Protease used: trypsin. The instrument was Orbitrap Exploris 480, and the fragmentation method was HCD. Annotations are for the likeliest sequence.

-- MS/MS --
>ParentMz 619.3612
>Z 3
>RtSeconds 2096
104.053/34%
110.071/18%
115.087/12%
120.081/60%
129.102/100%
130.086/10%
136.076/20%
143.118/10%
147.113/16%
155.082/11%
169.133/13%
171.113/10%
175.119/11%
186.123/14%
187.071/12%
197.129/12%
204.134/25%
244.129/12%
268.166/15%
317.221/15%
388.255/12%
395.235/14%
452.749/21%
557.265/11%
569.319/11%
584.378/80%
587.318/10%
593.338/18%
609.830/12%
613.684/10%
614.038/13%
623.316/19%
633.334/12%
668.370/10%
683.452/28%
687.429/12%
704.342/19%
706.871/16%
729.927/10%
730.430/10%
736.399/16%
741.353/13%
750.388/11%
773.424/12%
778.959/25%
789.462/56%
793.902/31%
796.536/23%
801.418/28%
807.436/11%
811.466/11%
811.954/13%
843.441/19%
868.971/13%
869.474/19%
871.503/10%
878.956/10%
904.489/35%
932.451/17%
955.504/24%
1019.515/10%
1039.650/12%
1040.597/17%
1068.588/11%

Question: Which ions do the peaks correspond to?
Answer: y1-H2O 129.102, y6 584.378, F immonium 120.081, y7 683.452, y15++ 778.959, y2 204.134, y8 796.536, b7 704.342, b9 932.451, y1 147.113, internal PVA 268.166, y3 317.221, y2-H2O 186.123, y4 388.255, y10 1039.650, b6 557.265, b11++ 587.318, y17++ 871.503, parent-NH3+++ 613.684, y1-NH3 130.086

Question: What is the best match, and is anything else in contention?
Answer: NGKDAAFLDKLVPVALGK
Probability: 99%
Likely also present: EGFPAIAETFR [z=2] - y1 175.119, b2 187.071, y5 623.316, y6 736.399, y7 807.436, y8 904.489